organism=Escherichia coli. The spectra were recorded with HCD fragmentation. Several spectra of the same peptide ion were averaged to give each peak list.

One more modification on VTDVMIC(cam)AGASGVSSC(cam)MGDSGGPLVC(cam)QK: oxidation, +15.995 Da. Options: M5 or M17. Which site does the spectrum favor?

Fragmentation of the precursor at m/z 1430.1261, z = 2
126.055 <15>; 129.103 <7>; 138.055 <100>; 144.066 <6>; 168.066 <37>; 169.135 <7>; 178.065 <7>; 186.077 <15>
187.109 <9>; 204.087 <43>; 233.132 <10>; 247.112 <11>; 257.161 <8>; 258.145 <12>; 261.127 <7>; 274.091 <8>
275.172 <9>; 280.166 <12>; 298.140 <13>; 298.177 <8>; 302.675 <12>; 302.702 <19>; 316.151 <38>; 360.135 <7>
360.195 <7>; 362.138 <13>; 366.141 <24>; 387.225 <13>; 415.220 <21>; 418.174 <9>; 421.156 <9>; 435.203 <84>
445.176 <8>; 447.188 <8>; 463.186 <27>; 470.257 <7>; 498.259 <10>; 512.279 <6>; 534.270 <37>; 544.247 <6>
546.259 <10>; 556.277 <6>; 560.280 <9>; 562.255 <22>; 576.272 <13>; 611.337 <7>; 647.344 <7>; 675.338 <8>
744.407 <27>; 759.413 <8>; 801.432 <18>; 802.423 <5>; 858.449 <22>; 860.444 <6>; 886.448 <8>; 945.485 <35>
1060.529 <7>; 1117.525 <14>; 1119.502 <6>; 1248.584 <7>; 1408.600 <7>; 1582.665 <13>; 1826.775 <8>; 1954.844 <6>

b5 at 562.255, b6 at 675.338 and y15 at 1582.665 will fit M5 but will not fit M17. The residue carrying it is M5: VTDVM(ox)IC(cam)AGASGVSSC(cam)MGDSGGPLVC(cam)QK.

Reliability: very strong, 99%
Identified fragments: y3 at 435.203; b3 at 316.151; y4 at 534.270; y9 at 945.485; int. TDVM(ox) at 463.186; y6 at 744.407; y8 at 858.449; b5 at 562.255; b4 at 415.220; y7 at 801.432; y11 at 1117.525; b3-H2O at 298.140; int. DVM(ox) at 362.138; y15 at 1582.665; a4 at 387.225; y2-NH3 at 258.145; int. VM(ox) at 247.112; int. M(ox)I-CO at 233.132; b5-CH4SO at 498.259; y3-NH3 at 418.174; y2 at 275.172; int. M(ox)IC(cam) at 421.156; int. VS at 187.109; y2-H2O at 257.161; b6 at 675.338; int. M(ox)I at 261.127; y12 at 1248.584; y1-H2O at 129.103; a6 at 647.344; b6-CH4SO at 611.337; int. C(cam)AGA at 360.135; int. VM(ox)I at 360.195; y13 at 1408.600; b5-H2O at 544.247; y7 isotope at 802.423